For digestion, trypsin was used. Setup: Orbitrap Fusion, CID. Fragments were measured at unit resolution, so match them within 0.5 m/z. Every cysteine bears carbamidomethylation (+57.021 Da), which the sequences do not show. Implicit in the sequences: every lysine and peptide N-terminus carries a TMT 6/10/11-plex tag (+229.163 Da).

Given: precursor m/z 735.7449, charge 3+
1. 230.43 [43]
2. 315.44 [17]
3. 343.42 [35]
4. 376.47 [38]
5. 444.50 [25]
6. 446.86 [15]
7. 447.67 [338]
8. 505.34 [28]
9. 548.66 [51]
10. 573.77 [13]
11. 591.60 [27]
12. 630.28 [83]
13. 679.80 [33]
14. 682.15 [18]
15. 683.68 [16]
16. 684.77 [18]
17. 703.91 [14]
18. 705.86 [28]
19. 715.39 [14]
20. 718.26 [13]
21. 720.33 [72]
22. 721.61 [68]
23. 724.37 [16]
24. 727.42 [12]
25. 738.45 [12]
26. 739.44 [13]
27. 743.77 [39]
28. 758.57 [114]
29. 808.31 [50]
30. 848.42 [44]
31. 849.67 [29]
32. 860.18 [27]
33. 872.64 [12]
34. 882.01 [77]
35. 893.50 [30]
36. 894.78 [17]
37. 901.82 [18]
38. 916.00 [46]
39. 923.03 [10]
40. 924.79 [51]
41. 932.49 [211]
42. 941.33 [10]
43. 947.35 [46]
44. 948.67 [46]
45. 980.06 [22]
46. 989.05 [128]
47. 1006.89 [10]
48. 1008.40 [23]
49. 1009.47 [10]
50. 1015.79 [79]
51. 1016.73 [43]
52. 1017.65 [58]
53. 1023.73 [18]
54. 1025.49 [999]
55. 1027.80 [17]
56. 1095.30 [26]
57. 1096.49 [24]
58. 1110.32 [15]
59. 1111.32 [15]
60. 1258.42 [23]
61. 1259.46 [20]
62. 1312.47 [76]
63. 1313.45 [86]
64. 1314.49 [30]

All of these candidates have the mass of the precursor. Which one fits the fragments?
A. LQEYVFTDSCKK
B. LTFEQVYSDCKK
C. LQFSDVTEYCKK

Choice B, LTFEQVYSDCKK.

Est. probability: 0.99
Ion assignments:
893.50 → y3
1008.40 → y4
630.28 → y6^2
932.49 → y11^2
720.33 → b4
848.42 → b5
947.35 → b6
1312.47 → b9
1009.47 → y4 M+1